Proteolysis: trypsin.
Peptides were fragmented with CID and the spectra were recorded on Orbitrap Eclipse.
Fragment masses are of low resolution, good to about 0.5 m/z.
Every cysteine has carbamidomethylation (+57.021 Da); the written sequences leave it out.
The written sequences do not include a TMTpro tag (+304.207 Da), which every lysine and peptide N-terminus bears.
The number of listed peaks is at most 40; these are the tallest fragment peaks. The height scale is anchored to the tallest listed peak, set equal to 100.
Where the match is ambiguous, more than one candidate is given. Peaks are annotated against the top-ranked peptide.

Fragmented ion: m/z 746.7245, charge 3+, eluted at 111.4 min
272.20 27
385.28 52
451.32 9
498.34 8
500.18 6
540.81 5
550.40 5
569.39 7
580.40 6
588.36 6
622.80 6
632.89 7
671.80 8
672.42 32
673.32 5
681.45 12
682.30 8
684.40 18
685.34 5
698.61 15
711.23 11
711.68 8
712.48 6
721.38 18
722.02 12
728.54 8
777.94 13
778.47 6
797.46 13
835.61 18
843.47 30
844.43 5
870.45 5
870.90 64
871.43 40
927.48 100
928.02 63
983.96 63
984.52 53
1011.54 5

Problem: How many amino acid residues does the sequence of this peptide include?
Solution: Number of residues: 17.

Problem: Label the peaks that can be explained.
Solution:
y2: 272.20
y3: 385.28
y4: 498.34
y5: 569.39
b9(2+): 671.80
y6: 684.40
y6 M+1: 685.34
y13(2+): 698.61
b10(2+): 721.38
b11(2+): 777.94
y7: 797.46
b12(2+): 835.61
b4: 843.47
b4 M+1: 844.43
b13(2+): 870.90
b14(2+): 927.48
b15(2+): 983.96
y9: 1011.54

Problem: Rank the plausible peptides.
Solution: FDFEPSAEDVLDALLPR 0.99

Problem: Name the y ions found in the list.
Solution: y2, y3, y4, y5, y6, y7, y9 and y13.